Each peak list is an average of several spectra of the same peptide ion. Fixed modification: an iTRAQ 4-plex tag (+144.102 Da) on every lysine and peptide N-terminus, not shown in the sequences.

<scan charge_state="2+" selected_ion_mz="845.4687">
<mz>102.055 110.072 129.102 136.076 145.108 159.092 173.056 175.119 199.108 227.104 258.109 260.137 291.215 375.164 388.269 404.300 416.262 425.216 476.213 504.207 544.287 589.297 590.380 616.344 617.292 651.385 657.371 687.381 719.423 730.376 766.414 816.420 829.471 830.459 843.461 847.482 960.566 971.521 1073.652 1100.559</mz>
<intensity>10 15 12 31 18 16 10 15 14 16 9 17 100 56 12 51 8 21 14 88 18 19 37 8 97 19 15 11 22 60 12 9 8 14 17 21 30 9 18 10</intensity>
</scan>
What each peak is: {"y1": 291.215, "b4": 617.292, "b3": 504.207, "b5": 730.376, "b2": 375.164, "y2": 404.300, "y3": 590.380, "y6": 960.566, "y4": 719.423, "y5": 847.482, "a4": 589.297, "tag ion": 145.108, "y7": 1073.652, "b1": 260.137, "b6": 843.461, "imm(W)": 159.092, "a3": 476.213, "y5-NH3": 830.459, "b8": 1100.559, "imm(E)": 102.055, "int. QE": 258.109, "b7": 971.521, "y5-H2O": 829.471}
Peptide call: DDELLLQEWLK
Estimated probability: 99%
PTMs: only the fixed ones | Molecular formula: C72[13C]6H124N16[15N]2O23 | Calculated mass: 1688.9229 Da | Explained intensity: 75% | Cleavages seen: 10 of 10

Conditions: Taxonomy: Plasmodium falciparum. The data were collected using HCD fragmentation.